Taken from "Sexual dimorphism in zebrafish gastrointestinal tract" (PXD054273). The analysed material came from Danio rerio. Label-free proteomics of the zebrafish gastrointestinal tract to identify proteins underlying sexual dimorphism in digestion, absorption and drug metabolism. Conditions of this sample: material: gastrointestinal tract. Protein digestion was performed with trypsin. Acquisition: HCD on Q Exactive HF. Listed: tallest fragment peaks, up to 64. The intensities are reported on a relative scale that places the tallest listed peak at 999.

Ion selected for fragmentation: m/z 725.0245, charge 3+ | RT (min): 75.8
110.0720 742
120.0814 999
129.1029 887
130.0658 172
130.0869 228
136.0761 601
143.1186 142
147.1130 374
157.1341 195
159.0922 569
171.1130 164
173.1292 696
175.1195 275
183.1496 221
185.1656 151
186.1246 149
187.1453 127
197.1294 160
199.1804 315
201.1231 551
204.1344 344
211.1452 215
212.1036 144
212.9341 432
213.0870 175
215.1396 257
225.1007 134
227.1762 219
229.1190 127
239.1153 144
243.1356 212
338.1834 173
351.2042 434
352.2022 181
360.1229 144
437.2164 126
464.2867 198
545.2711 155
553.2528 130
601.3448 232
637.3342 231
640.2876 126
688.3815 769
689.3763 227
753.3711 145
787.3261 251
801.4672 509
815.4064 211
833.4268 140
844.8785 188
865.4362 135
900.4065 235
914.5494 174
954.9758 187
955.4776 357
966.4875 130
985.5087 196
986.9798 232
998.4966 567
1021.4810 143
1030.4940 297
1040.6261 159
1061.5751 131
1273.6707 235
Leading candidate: ISGWTHAM(+15.99)PDM(+15.99)IISHLFGK 99%
Modifications: oxidation on M8 and oxidation on M11; Formula: C98H149N25O27S2; Intensity explained: 69%; Bonds covered: 15 of 18; From protein: Protein NDRG1a isoform X1 (ndrg1a, A0AC58HZ95); Residues: 177-195; Species: Danio rerio; Observed mass: 2172.052 Da
Assignments:
* 110.0720 = immonium H
* 120.0814 = immonium F
* 129.1029 = y1-H2O+
* 130.0869 = y1-NH3+
* 147.1130 = y1+
* 159.0922 = immonium W
* 173.1292 = a2+
* 186.1246 = y2-H2O+
* 199.1804 = II-CO internal
* 201.1231 = b2+
* 204.1344 = y2+
* 213.0870 = PD internal
* 225.1007 = SH internal
* 227.1762 = II internal
* 239.1153 = TH internal
* 338.1834 = ISH internal
* 351.2042 = y3+
* 360.1229 = M(+15.99)PD internal
* 464.2867 = y4+
* 545.2711 = b5+
* 601.3448 = y5+
* 637.3342 = y11++
* 688.3815 = y6+
* 753.3711 = b7+
* 801.4672 = y7+
* 833.4268 = y15-CH4SO++
* 865.4362 = y15++
* 900.4065 = b8+
* 914.5494 = y8+
* 954.9758 = y17-CH4SO++
* 955.4776 = y17-CH4SO++ 13C
* 986.9798 = y17++
* 998.4966 = y18-CH4SO++
* 1021.4810 = y18-H2O++
* 1030.4940 = y18++
* 1061.5751 = y9+
* 1273.6707 = y11+